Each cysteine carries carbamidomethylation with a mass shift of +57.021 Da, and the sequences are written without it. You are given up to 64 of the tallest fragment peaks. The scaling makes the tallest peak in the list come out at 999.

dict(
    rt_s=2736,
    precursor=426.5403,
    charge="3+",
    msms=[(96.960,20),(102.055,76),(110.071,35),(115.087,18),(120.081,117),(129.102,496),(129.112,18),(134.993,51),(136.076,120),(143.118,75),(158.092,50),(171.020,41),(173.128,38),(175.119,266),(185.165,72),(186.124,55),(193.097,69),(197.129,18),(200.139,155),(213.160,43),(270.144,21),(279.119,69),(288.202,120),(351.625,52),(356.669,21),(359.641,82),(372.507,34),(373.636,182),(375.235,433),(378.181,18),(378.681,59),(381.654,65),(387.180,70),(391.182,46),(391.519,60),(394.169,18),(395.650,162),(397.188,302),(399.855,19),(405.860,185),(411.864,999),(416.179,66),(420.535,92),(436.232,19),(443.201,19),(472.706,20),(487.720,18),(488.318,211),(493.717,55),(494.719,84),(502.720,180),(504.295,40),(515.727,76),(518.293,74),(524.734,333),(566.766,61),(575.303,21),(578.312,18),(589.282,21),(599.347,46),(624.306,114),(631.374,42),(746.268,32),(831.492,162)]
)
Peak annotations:
375.235,y3
524.734,y8++
175.119,y1
488.318,y4
395.650,b6++
136.076,immonium Y
288.202,y2
420.535,parent-H2O+++
102.055,immonium E
515.727,y8-H2O++
378.681,y6++
158.092,y1-NH3
443.201,y7++
129.112,immonium R
Assignment: TKYETELSLR with a calcium ion in place of two protons (+37.947 Da) (unlocalised) (prob. 0.90)
Observed mass: 1276.599 Da

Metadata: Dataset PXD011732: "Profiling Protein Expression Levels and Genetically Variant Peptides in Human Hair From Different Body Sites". Species sampled: Homo sapiens. The digestion used trypsin. Fragmentation by HCD; spectra measured on Q Exactive.